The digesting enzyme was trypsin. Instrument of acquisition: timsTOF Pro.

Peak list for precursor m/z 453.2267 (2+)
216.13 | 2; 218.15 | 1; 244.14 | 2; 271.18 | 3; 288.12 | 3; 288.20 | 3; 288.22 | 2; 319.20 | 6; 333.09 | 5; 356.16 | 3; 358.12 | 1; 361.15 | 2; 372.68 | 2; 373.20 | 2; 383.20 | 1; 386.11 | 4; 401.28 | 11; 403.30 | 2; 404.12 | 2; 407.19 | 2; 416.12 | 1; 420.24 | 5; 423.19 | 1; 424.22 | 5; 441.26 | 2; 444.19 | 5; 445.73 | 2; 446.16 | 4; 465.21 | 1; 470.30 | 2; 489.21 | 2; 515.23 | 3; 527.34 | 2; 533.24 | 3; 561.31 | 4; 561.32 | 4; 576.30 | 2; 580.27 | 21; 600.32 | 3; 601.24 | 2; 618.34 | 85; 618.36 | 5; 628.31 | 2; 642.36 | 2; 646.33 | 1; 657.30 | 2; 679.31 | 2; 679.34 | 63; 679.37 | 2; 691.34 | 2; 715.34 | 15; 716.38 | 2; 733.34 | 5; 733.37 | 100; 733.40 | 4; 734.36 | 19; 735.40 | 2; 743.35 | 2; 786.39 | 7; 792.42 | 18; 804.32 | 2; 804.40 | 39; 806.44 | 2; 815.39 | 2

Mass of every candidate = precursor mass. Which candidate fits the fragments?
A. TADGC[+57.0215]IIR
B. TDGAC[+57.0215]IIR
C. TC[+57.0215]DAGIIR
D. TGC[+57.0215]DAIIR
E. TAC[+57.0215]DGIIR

A; TADGC[+57.0215]IIR.

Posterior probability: 99%
Annotation: 733.37 (y6); 618.34 (y5); 804.40 (y7); 715.34 (y6-H2O); 401.28 (y3); 786.39 (y7-H2O); 333.09 (internal-DGC[+57.0215]); 561.32 (y4); 288.20 (y2); 288.12 (b3); 271.18 (y2-NH3); 404.12 (internal-ADGC[+57.0215])